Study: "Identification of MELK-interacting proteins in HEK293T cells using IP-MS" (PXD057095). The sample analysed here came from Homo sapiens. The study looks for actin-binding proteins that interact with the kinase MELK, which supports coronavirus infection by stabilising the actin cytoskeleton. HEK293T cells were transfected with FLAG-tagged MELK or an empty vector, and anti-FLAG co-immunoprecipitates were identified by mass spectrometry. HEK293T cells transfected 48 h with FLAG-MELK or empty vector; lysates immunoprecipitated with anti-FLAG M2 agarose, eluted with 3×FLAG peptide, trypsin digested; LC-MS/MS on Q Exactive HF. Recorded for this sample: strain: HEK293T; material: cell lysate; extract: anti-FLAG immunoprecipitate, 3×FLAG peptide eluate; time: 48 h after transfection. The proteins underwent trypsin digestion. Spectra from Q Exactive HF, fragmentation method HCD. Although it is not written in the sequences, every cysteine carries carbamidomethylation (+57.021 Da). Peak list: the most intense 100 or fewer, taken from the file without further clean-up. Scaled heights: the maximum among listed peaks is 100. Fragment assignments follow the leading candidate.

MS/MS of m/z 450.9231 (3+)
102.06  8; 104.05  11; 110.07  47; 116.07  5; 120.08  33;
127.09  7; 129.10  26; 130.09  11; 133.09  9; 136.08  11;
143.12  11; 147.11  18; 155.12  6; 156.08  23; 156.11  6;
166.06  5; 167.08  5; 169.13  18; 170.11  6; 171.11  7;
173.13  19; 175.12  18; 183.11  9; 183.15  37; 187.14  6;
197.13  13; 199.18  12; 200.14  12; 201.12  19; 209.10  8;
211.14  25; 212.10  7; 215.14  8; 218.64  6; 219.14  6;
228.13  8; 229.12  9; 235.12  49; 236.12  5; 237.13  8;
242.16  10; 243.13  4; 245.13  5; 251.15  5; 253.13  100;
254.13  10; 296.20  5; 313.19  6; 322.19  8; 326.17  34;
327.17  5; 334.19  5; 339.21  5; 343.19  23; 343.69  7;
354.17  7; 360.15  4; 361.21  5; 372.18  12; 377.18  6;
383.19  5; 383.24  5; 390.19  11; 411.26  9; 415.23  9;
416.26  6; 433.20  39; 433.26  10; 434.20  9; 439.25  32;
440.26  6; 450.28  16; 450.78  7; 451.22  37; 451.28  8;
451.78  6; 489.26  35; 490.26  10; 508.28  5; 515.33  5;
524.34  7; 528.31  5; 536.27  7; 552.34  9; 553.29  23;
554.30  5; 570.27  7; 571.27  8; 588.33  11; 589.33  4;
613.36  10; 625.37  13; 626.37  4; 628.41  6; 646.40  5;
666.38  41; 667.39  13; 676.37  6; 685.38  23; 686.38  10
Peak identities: 110.07 imm(H) | 156.08 y1 | 183.15 a2 | 211.14 b2 | 235.12 y2-18 | 236.12 y2-18 iso1 | 245.13 y4^2+ | 253.13 y2 | 254.13 y2 iso1 | 296.20 PVV internal | 326.17 PLD internal | 327.17 PLD internal iso1 | 334.19 VHP internal | 343.19 y6^2+ | 343.69 y6^2+ iso1 | 372.18 y3-18 | 390.19 y3 | 433.26 PVVH internal | 439.25 b4 | 440.26 b4 iso1 | 489.26 y4 | 490.26 y4 iso1 | 524.34 a5 | 552.34 b5 | 553.29 PLDIN internal | 554.30 PLDIN internal iso1 | 588.33 y5 | 589.33 y5 iso1 | 666.38 b6 | 667.39 b6 iso1 | 685.38 y6 | 686.38 y6 iso1
Rank 1: LPLDINPVVHPH - 99%
Modified residues: none; Formula: C63H99N17O16; Calculated mass: 1349.7456 Da; Error: +1.4 ppm; Bond coverage: 9 of 11; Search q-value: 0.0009; Protein: Tubulin--tyrosine ligase-like protein 12 (TTLL12, Q14166); Protein positions: 290-301; Organism: Homo sapiens